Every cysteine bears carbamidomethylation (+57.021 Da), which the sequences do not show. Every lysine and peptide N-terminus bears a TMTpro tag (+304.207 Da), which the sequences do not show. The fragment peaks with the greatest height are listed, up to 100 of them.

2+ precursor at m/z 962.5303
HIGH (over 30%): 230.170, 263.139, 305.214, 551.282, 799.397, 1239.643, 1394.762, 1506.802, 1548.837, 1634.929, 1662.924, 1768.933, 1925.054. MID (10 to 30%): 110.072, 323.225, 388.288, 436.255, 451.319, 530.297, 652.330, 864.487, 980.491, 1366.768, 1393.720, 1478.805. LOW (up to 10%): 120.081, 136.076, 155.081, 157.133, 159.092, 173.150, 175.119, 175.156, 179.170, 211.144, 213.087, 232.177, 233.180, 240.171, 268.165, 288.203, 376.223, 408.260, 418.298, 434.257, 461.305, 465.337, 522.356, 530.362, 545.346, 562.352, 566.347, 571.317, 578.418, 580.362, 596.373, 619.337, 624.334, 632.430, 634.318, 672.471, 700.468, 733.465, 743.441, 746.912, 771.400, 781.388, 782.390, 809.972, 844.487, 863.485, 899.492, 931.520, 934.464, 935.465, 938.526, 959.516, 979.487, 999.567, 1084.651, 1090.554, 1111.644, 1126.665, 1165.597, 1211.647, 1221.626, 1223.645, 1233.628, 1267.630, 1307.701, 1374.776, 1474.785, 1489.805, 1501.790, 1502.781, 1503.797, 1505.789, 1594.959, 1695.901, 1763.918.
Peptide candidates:
1. MDTFYKPGLPF | 99%
Mods: only the fixed ones | Elemental formula: C80[13C]14H140N14[15N]4O22S | Share of listed intensity explained: 39% | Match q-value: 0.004 | Protein: Alpha-2-macroglobulin (LOC103057914, A0A9F5J5F3) | Position in protein: 347-357 | Taxon: Python bivittatus | Precursor neutral mass: 1923.046 Da | Order taken from the database: Y5-K6, P7-G8, P10-F11
Identified fragments:
1394.76 b6
1548.84 b8
263.14 y2
551.28 b2
305.21 tag ion
799.40 b4
1366.77 a6
436.26 b1
652.33 b3
530.30 y5
700.47 int. KPGL
844.49 int. TFYK
268.17 int. PGL
120.08 imm. F
1474.79 b7-NH3
136.08 imm. Y
743.44 int. FYK
408.26 a1
771.40 a4
376.22 y3
781.39 b4-H2O
634.32 b3-H2O
624.33 a3

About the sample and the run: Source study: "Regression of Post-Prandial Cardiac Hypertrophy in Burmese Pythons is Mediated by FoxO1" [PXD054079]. The biological source of the sample is Python bivittatus. Experimental condition: material: heart ventricle tissue; mixed: pooled feeding timepoints (TMT multiplex). enzyme=trypsin. Measurements were performed with Q Exactive HF-X as the instrument. Note that fragments of known charge are reported as if singly charged.